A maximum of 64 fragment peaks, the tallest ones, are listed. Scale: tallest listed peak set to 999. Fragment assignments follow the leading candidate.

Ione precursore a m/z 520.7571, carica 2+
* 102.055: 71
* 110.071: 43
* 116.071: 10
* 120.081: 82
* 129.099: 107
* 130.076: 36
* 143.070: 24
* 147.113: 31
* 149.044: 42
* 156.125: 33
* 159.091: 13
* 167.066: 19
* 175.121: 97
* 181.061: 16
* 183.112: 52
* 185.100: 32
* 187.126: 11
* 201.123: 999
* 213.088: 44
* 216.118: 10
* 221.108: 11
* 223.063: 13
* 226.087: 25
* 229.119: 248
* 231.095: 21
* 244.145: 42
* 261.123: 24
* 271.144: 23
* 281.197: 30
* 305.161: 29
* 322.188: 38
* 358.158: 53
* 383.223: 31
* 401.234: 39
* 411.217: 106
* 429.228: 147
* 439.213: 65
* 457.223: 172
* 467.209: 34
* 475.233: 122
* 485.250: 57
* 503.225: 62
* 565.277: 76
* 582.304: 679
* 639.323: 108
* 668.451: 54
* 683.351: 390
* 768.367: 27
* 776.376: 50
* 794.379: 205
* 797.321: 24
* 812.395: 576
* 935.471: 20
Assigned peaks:
175.121,y1
322.188,y2
485.250,y3
582.304,y4
683.351,y5
812.395,y6
229.119,b2
358.158,b3
305.161,y2-NH3
565.277,y4-NH3
794.379,y6-H2O
201.123,a2
261.123,internal-PY
102.055,immonium E
120.081,immonium F
Candidate: DLETPYFR
How sure: very strong, 99%
Mods: none
Molecular formula: C48H69N11O15
Calculated mass: 1039.4975 Da
Precursor mass error: +2.1 ppm
Explained intensity: 67%
Bonds covered: 6 of 7
Order not fixed by the main ion series: D1-L2

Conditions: The protease here was trypsin.